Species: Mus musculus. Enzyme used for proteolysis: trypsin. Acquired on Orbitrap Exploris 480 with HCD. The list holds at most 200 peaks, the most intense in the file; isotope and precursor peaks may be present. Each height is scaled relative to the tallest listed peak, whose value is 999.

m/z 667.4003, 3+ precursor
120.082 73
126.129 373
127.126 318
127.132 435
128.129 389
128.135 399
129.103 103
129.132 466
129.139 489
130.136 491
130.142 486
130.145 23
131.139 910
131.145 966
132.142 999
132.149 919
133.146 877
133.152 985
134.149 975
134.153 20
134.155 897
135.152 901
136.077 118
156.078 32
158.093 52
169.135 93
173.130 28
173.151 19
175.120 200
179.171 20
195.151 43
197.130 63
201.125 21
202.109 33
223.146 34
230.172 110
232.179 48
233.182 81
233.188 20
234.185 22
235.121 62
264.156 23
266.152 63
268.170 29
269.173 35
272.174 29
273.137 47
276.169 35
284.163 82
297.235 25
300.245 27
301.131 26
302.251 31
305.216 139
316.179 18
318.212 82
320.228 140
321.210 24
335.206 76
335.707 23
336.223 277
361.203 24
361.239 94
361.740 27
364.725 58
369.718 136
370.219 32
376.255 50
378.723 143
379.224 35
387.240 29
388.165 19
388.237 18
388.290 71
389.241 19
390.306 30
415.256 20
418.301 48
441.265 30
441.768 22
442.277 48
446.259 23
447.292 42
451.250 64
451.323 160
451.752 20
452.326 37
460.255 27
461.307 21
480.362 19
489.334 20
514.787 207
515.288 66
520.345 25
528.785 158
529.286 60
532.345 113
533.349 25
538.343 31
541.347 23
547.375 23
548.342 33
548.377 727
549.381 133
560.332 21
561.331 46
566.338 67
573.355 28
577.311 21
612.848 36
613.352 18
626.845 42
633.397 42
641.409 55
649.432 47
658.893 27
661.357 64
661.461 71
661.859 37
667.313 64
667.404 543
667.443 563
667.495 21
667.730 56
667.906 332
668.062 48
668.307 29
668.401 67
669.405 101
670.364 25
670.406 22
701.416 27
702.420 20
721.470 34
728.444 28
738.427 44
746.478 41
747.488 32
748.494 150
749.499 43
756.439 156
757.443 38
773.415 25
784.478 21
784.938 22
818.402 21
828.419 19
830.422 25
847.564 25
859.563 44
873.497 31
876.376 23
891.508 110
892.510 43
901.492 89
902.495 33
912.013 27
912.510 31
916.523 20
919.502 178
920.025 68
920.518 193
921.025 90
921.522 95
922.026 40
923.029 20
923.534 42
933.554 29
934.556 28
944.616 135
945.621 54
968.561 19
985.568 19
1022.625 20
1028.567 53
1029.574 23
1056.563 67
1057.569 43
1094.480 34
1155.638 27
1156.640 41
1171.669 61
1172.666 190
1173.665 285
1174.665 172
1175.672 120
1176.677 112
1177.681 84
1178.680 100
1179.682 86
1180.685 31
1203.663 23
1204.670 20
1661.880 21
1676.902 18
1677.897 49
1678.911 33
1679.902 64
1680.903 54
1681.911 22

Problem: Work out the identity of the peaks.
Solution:
m/z 451.323: y1 +K[TMTpro]
m/z 548.377: y2 +P
m/z 661.461: y3 +L
m/z 748.494: y4 +S
m/z 847.564: y5 +V
m/z 944.616: y6 +P
m/z 541.347: y7++ +H
m/z 418.301: b1 +[TMTpro]-L
m/z 532.345: b2 +N
m/z 669.405: b3 +H
m/z 335.206: b3++
m/z 756.439: b4 +S
m/z 378.723: b4++
m/z 919.502: b5 +Y
m/z 460.255: b5++
m/z 1056.563: b6 +H
m/z 528.785: b6++
m/z 577.311: b7++ +P
m/z 626.845: b8++ +V
m/z 670.364: b9++ +S
m/z 738.427: b4-H2O
m/z 369.718: b4-H2O++
m/z 901.492: b5-H2O
m/z 451.250: b5-H2O++
m/z 661.357: b9-H2O++
m/z 390.306: a1
m/z 641.409: a3
m/z 728.444: a4
m/z 891.508: a5
m/z 1028.567: a6
m/z 266.152: int PVS-H2O
m/z 284.163: int PVS
m/z 388.165: int HSY
m/z 136.077: Imm-Y
m/z 305.216: intact tag
m/z 126.129: reporter
m/z 127.126: reporter
m/z 127.132: reporter
m/z 128.129: reporter
m/z 128.135: reporter
m/z 129.132: reporter
m/z 129.139: reporter
m/z 130.136: reporter
m/z 130.142: reporter
m/z 130.145: reporter
m/z 131.139: reporter
m/z 131.145: reporter
m/z 132.142: reporter
m/z 132.149: reporter
m/z 133.146: reporter
m/z 133.152: reporter
m/z 134.149: reporter
m/z 134.153: reporter
m/z 134.155: reporter
m/z 135.152: reporter
m/z 335.707: b3++ M+1
m/z 370.219: b4-H2O++ M+1
m/z 379.224: b4++ M+1
m/z 451.752: b5-H2O++ M+1
m/z 452.326: y1 M+1
m/z 529.286: b6++ M+1
m/z 533.349: b2 M+1
m/z 549.381: y2 M+1
m/z 661.859: b9-H2O++ M+1
m/z 670.406: b3 M+1
m/z 749.499: y4 M+1
m/z 757.443: b4 M+1
m/z 892.510: a5 M+1
m/z 902.495: b5-H2O M+1
m/z 945.621: y6 M+1
m/z 1029.574: a6 M+1
m/z 1057.569: b6 M+1

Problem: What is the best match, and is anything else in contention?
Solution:
#1 [TMTpro]-LNHSYHPVSLPK[TMTpro]	90%

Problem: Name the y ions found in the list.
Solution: y1, y2, y3, y4, y5, y6 and y7.